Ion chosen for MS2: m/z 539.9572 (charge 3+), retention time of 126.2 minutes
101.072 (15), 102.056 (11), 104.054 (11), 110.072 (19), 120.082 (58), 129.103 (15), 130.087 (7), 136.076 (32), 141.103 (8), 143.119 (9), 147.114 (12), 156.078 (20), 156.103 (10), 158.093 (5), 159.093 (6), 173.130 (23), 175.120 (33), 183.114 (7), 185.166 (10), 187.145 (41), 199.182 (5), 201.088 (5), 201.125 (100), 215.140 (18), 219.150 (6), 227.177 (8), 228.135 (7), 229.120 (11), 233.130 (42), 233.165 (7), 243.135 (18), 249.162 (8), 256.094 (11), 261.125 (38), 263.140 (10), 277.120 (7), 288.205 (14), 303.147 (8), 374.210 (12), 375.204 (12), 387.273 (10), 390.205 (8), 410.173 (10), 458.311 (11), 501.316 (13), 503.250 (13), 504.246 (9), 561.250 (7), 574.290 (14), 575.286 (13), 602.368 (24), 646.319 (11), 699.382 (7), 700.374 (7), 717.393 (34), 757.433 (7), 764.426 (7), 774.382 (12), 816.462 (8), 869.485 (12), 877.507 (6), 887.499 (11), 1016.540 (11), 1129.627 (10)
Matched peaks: 175.120 (y1), 288.205 (y2), 387.273 (y3), 501.316 (y4), 602.368 (y5), 717.393 (y6), 816.462 (y7), 887.499 (y8), 1016.540 (y9), 1129.627 (y10), 229.120 (b2), 158.093 (y1-NH3), 699.382 (y6-H2O), 869.485 (y8-H2O), 201.125 (a2), 374.210 (int IPY), 503.250 (int PYLE), 574.290 (int PYLEA), 102.056 (imm(E)), 136.076 (imm(Y))
Proposed sequence: DIPYLEAVDTNVIR 0.99
Modifications: none | Precursor mass error: +5.4 ppm | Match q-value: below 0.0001

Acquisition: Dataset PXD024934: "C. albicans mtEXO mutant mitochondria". Species of origin: Candida albicans. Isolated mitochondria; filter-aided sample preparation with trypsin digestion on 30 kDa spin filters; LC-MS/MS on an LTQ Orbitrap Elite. Conditions of this sample: material: isolated mitochondria; extract: FASP trypsin digest. Peptides were generated by digestion with trypsin. Fragmentation was carried out by HCD, with LTQ Orbitrap Elite as the instrument.